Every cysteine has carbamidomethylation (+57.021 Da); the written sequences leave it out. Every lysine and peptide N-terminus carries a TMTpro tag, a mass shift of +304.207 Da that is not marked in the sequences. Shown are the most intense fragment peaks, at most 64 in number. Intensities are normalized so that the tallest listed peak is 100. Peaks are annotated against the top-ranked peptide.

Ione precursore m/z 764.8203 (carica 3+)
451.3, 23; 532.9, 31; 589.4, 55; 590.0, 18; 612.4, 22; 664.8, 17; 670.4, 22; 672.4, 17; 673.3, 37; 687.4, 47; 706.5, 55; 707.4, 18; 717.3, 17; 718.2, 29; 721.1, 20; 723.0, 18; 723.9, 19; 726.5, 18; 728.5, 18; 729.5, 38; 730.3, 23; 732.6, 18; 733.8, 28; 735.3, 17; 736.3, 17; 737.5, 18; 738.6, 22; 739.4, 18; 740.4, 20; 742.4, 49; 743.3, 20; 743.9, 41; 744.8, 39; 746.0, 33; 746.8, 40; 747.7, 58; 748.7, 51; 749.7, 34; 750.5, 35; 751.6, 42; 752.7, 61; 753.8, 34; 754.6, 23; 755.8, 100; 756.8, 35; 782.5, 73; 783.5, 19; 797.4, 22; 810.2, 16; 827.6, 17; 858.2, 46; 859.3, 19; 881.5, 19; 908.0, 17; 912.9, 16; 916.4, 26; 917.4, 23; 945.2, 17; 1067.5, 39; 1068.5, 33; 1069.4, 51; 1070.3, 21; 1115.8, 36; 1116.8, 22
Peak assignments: 755.8 [b8^2+], 782.5 [y7], 589.4 [b5^2+], 706.5 [b7^2+], 1115.8 [y10], 532.9 [b4^2+], 1116.8 [y10 isotope], 881.5 [y8], 783.5 [y7 isotope], 945.2 [y14^2+]
Proposed sequence: VKEVLPHVPLGVIQR
Confidence in the match: 98%
Modified residues: only the fixed ones
Monoisotopic mass: 2291.4339 Da
Precursor error: +2.3 ppm
Matched intensity: 22%
Species: Homo sapiens
Stretches of unproven order: K2-V4, P6-H7, P9-R15

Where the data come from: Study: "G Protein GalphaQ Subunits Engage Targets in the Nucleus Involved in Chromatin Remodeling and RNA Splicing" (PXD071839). Taxon: Homo sapiens. Recorded for this sample: strain: HEK293A; material: cells; extract: streptavidin pulldown of biotinylated proteins; multiplexed conditions: Galphaq(Q209L)-TurboID, Galphaq(wild type)-TurboID, TurboID-CaaX control. Enzyme: trypsin. For these measurements the instrument was Orbitrap Fusion and fragmentation was done by CID. MS2 resolution: low (0.5 m/z tolerance).